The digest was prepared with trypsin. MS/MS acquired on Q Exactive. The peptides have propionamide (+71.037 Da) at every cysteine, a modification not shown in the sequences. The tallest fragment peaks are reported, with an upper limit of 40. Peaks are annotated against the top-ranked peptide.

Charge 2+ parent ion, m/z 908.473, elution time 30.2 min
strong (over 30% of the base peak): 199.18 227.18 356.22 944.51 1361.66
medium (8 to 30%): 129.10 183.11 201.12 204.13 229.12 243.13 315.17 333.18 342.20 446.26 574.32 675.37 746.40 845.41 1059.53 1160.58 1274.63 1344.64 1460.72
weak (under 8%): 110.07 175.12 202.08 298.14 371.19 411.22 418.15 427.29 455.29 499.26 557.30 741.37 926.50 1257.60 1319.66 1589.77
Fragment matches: y9+ 944.51, b2+ 227.18, b3+ 356.22, a2+ 199.18, y13+ 1361.66, y10+ 1059.53, int LE 243.13, y6+ 675.37, y11+ 1160.58, y2+ 204.13, int EV-CO 201.12, y12+ 1274.63, y4+ 446.26, y7+ 746.40, y3-H2O+ 315.17, y3+ 333.18, y5+ 574.32, int LEV 342.20, y13-NH3+ 1344.64, y14+ 1460.72, y1-H2O+ 129.10, int EV 229.12, b4+ 455.29, y5-NH3+ 557.30, y9-H2O+ 926.50, int SN 202.08, a4+ 427.29, y15+ 1589.77, y12-NH3+ 1257.60, int PTATQ 499.26, int QLE 371.19, int SNTD 418.15
Top candidate: ILEVSNTDPTATQLEGK
Reliability: confident, 99%
Modified residues: none | Calculated monoisotopic mass: 1814.9262 Da | Share of listed intensity explained: 92%